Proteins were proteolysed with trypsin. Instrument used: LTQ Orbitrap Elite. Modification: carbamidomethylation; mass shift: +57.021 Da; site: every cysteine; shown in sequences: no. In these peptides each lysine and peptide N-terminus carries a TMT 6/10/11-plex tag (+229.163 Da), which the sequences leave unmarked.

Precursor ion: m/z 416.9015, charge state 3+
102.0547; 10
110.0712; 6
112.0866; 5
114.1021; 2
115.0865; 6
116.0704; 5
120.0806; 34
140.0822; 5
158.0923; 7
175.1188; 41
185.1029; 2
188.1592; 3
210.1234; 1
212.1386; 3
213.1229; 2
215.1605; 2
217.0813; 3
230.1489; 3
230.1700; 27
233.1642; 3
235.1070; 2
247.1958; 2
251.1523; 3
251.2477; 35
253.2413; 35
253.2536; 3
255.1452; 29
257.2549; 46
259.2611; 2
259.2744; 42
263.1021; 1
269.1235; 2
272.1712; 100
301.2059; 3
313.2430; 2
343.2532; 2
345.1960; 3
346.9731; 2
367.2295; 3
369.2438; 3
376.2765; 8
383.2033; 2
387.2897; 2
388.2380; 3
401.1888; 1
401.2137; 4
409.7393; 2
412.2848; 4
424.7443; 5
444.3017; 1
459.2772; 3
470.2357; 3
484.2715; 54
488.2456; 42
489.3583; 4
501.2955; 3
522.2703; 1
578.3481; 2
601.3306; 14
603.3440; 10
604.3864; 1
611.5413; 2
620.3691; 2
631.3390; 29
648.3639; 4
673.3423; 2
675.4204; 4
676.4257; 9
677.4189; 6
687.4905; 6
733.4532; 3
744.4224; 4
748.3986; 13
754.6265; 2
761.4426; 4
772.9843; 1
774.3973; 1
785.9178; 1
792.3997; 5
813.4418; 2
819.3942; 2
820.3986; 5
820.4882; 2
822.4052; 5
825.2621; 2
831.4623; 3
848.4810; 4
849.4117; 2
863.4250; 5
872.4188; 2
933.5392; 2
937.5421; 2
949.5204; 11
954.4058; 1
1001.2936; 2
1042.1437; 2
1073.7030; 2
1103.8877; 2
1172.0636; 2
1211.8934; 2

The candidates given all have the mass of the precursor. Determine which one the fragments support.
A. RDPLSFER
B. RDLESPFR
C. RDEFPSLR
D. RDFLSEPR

Option: D; peptide: RDFLSEPR. In terms of matched b and y ions, the counts are 5 for A, 6 for B, 5 for C and 13 for D.

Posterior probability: 99%
Fragment assignments: 175.12: y1, 272.17: y2, 401.21: y3, 488.25: y4, 601.33: y5, 748.40: y6, 863.43: y7, 501.30: b2, 251.15: b2 2+, 648.36: b3, 761.44: b4, 848.48: b5, 424.74: b5 2+, 158.09: y1-NH3, 255.15: y2-NH3, 383.20: y3-H2O, 470.24: y4-H2O, 484.27: b2-NH3, 631.34: b3-NH3, 744.42: b4-NH3, 831.46: b5-NH3, 620.37: a3, 733.45: a4, 820.49: a5, 217.08: int. SE, 235.11: int. DF-CO, 263.10: int. DF, 102.05: Imm-E, 112.09: Imm-R-NH3, 120.08: Imm-F, 230.17: intact tag